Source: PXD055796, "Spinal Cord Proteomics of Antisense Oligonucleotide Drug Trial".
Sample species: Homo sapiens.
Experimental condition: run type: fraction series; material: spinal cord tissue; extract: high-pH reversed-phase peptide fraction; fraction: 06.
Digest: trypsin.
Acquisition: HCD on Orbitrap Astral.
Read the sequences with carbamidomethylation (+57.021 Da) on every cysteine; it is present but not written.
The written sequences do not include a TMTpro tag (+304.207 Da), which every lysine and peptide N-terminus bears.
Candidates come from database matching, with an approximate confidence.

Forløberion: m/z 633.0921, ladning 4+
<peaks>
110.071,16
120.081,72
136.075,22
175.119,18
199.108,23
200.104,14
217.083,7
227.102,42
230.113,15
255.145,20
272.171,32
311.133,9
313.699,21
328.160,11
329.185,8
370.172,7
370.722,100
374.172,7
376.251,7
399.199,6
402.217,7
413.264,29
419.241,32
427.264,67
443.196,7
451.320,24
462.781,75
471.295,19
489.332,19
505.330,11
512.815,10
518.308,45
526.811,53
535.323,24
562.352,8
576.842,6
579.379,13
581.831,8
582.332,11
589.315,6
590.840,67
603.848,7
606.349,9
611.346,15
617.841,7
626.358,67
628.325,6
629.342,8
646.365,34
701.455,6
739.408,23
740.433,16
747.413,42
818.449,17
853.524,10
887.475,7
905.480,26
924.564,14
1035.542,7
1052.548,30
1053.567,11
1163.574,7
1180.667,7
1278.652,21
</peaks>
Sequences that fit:
- ALHNLAQQAPEFSATQVFPR (0.99)
Mods: only the fixed ones | Calculated monoisotopic mass: 2528.3460 Da | Explained intensity: 81% | Backbone bonds with an ion: 18 of 19 | Protein: Tubulin-specific chaperone D (TBCD, Q9BTW9) | Taxon: Homo sapiens | Order not shown by the fragments: P10-E11
Fragment ions: 110.071 (imm H), 120.081 (imm F), 175.119 (y(1)), 199.108 (int PE-CO), 200.104 (int AQ), 227.102 (int PE), 230.113 (int TQ), 255.145 (y(2)-NH3), 272.171 (y(2)), 313.699 (b(3)++), 328.160 (int AQQ), 370.722 (b(4)++), 374.172 (int PEF), 376.251 (b(1)), 399.199 (int AQQA), 402.217 (y(3)-NH3), 419.241 (y(3)), 427.264 (b(5)++), 462.781 (b(6)++), 489.332 (b(2)), 518.308 (y(4)), 526.811 (b(7)++), 581.831 (b(8)-H2O++), 582.332 (b(8)-NH3++), 590.840 (b(8)++), 617.841 (b(9)-NH3++), 626.358 (b(9)++), 629.342 (y(5)-NH3), 646.365 (y(5)), 739.408 (b(11)++), 740.433 (b(4)), 747.413 (y(6)), 818.449 (y(7)), 853.524 (b(5)), 887.475 (y(8)-H2O), 905.480 (y(8)), 924.564 (b(6)), 1052.548 (y(9)), 1163.574 (y(10)-H2O), 1180.667 (b(8)), 1278.652 (y(11))